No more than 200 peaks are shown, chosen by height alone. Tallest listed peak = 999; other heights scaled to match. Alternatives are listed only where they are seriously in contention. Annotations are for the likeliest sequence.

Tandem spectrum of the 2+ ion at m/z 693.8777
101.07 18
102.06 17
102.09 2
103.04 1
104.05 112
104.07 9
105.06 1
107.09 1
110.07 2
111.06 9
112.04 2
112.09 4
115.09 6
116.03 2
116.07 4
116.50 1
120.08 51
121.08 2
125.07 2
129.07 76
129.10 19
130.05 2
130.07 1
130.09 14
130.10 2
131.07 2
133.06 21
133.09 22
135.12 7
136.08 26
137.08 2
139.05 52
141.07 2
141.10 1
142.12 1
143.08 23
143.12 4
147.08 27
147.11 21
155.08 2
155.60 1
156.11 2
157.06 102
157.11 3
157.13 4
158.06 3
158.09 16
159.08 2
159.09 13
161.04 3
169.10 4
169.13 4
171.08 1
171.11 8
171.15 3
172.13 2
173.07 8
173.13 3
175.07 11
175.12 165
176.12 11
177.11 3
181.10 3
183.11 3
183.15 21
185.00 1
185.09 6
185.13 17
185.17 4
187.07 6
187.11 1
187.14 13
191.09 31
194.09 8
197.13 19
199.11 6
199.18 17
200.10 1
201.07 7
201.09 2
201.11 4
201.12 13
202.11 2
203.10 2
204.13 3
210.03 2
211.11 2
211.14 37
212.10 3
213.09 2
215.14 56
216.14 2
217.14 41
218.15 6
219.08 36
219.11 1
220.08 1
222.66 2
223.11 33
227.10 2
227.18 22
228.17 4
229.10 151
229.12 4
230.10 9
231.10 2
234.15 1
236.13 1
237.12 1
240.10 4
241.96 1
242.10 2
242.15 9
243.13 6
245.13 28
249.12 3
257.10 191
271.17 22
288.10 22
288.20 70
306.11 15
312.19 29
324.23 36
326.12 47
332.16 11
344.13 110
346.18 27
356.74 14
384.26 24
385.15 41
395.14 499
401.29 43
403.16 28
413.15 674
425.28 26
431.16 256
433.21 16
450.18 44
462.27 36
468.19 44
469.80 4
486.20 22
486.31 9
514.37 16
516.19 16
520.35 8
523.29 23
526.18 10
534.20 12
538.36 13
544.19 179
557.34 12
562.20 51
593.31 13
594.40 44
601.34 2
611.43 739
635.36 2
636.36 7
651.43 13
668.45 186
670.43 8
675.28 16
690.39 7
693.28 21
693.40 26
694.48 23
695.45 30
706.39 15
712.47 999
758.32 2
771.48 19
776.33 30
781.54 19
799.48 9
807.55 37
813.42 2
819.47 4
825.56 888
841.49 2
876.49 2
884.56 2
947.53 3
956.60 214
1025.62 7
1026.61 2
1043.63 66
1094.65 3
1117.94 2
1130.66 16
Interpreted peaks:
- 175.12: y1 +R
- 288.20: y2 +L
- 401.29: y3 +L
- 514.37: y4 +L
- 611.43: y5 +P
- 712.47: y6 +T
- 356.74: y6^2
- 825.56: y7 +I
- 956.60: y8 +M
- 1043.63: y9 +S
- 1130.66: y10 +S
- 257.10: b2 +C[Pyro-carbamidomethyl]L
- 344.13: b3 +S
- 431.16: b4 +S
- 562.20: b5 +M
- 675.28: b6 +I
- 776.33: b7 +T
- 157.11: y1-H2O
- 158.09: y1-NH3
- 384.26: y3-NH3
- 594.40: y5-NH3
- 807.55: y7-H2O
- 469.80: y8-H2O^2
- 1025.62: y9-H2O
- 1026.61: y9-NH3
- 326.12: b3-H2O
- 413.15: b4-H2O
- 544.19: b5-H2O
- 758.32: b7-H2O
- 229.10: a2
- 403.16: a4
- 534.20: a5
- 147.08: int(SS-CO)
- 157.06: int(SS-H2O)
- 171.11: int(TP-CO)
- 173.13: int(LS-CO)
- 175.07: int(SS)
- 181.10: int(TP-H2O)
- 183.11: int(LS-H2O)
- 183.15: int(PL-CO)
- 187.14: int(IT-CO)
- 191.09: int(SM-CO)
- 197.13: int(IT-H2O)
- 199.11: int(TP)
- 199.18: int(LL-CO)
- 201.07: int(SM-H2O)
- 201.12: int(LS)
- 211.14: int(PL)
- 215.14: int(IT)
- 217.14: int(MI-CO)
- 219.08: int(SM)
- 227.18: int(LL)
- 245.13: int(MI)
- 288.10: int(SSM-H2O)
- 306.11: int(SSM)
- 312.19: int(ITP)
- 324.23: int(PLL)
- 332.16: int(SMI)
- 346.18: int(MIT)
- 425.28: int(ITPL)
- 433.21: int(SMIT)
- 104.05: immonium M
- 112.09: immonium R-NH3
- 105.06: immonium M M+1
- 158.06: int(SS-H2O) M+1
- 176.12: y1 M+1
- 216.14: int(IT) M+1
- 220.08: int(SM) M+1
- 230.10: a2 M+1
Candidate peptides:
1) C[Pyro-carbamidomethyl]LSSMITPLLLR	moderate
Observed mass: 1385.741 Da

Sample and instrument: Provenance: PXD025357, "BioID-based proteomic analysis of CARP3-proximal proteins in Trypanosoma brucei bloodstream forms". Organism: Trypanosoma brucei. Recorded for this sample: material: cells; time: bloodstream form. Proteins were proteolysed with trypsin. Instrument | Q Exactive. Processing: isotope clusters collapsed and converted to charge 1; other peaks left as measured.